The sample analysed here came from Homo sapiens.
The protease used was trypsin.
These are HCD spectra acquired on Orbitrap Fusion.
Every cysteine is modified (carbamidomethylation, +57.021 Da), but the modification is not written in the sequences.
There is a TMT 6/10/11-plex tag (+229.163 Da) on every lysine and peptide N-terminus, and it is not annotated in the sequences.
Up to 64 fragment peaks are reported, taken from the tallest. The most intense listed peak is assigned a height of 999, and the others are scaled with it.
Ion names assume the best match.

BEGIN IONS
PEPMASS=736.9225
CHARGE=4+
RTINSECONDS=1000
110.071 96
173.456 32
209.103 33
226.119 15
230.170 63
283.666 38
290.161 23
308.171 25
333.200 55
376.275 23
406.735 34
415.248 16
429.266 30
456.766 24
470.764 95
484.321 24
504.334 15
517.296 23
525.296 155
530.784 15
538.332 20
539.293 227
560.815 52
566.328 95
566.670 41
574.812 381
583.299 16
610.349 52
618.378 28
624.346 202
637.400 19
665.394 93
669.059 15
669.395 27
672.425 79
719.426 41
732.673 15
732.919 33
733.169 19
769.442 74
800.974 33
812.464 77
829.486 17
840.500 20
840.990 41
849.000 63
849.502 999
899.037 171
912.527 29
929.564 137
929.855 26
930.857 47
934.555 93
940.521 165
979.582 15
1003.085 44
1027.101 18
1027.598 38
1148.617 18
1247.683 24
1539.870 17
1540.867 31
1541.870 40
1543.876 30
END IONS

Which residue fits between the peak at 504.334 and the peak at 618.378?
Here the gap is 114.044, a match for asparagine (N) with its residue mass of 114.043.

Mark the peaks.
376.275: y(1) +K; 504.334: y(2) +Q; 618.378: y(3) +N; 719.426: y(4) +T; 929.564: y(6) +PI; 672.425: y(8)^2+ +GK; 800.974: y(10)^2+ +QE; 849.502: y(11)^2+ +P; 566.670: y(11)^3+; 899.037: y(12)^2+ +V; 934.555: y(13)^2+ +A; 1003.085: y(14)^2+ +H; 669.059: y(14)^3+; 429.266: b(2) +AQ; 566.328: b(3) +H; 283.666: b(3)^2+; 665.394: b(4) +V; 333.200: b(4)^2+; 812.464: b(5) +F; 406.735: b(5)^2+; 940.521: b(6) +Q; 470.764: b(6)^2+; 539.293: b(7)^2+ +H; 1148.617: b(8) +A; 574.812: b(8)^2+; 1247.683: b(9) +V; 624.346: b(9)^2+; 912.527: y(6)-NH3; 840.500: y(11)-H2O^2+; 840.990: y(11)-NH3^2+; 530.784: b(7)-NH3^2+; 538.332: a(3); 637.400: a(4); 732.673: prec-NH3^4+; 209.103: internal HA; 226.119: internal PQ; 308.171: internal HAV; 769.442: internal PQEGK; 110.071: Imm-H; 230.170: intact tag; 669.395: y(14)^3+ iso1; 732.919: prec-NH3^4+ iso1; 733.169: prec-NH3^4+ iso2

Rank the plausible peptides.
AQHVFQHAVPQEGKPITNQK
Posterior probability: 99%

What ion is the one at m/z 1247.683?
The ion at m/z 1247.683 is b(9), corresponding to the first 9 residues (AQHVFQHAV), charge 1+.